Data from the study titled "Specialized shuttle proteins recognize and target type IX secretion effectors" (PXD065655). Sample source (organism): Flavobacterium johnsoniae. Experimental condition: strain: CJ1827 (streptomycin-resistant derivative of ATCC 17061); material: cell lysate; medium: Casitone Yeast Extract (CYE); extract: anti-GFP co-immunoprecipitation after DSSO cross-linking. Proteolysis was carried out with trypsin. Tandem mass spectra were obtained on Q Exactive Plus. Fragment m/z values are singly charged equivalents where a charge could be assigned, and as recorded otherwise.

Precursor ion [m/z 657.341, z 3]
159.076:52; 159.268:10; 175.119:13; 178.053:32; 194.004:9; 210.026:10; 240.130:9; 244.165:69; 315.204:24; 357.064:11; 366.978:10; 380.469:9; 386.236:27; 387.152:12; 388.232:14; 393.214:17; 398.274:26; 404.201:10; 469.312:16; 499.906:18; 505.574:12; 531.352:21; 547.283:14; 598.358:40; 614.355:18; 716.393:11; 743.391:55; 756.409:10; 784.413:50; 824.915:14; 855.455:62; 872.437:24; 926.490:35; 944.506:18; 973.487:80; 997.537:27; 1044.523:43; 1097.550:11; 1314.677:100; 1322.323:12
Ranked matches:
1) KAVVAEE(cam)AAATEEVEAAPK: likely
Identified fragments:
244.165,y2
315.204,y3
386.236,y4
387.152,AEE(cam) internal
398.274,b4
469.312,b5
598.358,b6
614.355,y6
743.391,y7
784.413,b7
855.455,b8
872.437,y8
926.490,b9
973.487,y9
997.537,b10
1044.523,y10
1097.550,y11-H2O